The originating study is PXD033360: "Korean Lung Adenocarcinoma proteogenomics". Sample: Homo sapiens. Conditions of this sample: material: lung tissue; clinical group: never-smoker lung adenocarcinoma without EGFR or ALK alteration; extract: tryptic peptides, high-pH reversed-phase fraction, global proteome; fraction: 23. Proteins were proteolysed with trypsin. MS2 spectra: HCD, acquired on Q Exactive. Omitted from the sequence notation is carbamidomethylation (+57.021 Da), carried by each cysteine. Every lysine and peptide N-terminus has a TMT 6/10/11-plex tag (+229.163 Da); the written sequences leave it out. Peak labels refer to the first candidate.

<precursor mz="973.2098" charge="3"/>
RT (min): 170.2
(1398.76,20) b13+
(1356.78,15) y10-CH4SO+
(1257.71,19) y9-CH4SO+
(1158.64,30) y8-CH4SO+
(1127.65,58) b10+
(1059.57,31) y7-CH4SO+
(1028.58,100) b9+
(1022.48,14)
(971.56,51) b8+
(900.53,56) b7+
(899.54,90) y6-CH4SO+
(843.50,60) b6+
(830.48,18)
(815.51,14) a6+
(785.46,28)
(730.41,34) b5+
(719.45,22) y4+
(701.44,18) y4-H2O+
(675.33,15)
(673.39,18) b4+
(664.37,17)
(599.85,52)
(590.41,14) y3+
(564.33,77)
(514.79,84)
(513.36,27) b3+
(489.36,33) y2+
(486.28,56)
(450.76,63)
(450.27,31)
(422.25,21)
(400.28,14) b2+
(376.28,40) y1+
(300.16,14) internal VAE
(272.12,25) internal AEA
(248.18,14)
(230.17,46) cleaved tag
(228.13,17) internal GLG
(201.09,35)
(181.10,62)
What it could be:
1. GLLCGLGAGVAEAVVVVCPM[+15.9949]ETIK (prob. 90%)
Formula: C122[13C]8H223N29[15N]2O37S3
Theoretical neutral mass: 2916.5892 Da
Bonds covered: 14 of 23
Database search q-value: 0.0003
Source protein: Tricarboxylate transport protein, mitochondrial (SLC25A1, P53007)
Protein positions: 124-147
Protein's organism: Homo sapiens
Precursor neutral mass: 2916.608 Da